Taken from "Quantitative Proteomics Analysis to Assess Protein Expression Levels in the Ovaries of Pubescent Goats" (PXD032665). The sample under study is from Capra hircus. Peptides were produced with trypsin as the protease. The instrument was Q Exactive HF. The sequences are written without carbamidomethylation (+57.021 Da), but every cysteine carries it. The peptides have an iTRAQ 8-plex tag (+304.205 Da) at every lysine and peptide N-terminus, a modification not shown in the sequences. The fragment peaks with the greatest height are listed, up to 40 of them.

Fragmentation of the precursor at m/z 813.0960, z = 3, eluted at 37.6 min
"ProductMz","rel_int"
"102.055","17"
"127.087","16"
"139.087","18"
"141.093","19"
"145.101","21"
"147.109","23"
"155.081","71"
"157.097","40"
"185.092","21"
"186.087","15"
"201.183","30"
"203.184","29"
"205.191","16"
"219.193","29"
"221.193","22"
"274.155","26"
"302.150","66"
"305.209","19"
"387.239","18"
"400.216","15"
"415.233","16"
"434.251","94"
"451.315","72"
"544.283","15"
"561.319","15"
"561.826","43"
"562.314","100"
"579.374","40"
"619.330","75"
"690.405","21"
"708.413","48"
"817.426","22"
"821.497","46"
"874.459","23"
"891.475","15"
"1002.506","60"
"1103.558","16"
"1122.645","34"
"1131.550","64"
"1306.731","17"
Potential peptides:
1) EQGPTGQEPSPGFLEQK (prob. 99%)
PTMs: only the fixed ones | Monoisotopic mass: 2436.2746 Da | Explained intensity: 77% | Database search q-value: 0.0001
Peak labels: {"y_1": 451.315, "y_2": 579.374, "y_3": 708.413, "y_4": 821.497, "y_7": 1122.645, "y_7 2+": 561.826, "y_9": 1306.731, "b_1": 434.251, "b_2": 562.314, "b_3": 619.330, "b_5": 817.426, "b_6": 874.459, "b_7": 1002.506, "b_8": 1131.550, "y_3-H2O": 690.405, "a_8": 1103.558, "internal GP-CO": 127.087, "internal GP": 155.081, "internal PS-CO": 157.097, "internal PS": 185.092, "internal QG": 186.087, "internal PGF": 302.150, "internal PGFL": 415.233, "immonium E": 102.055, "cleaved tag": 305.209}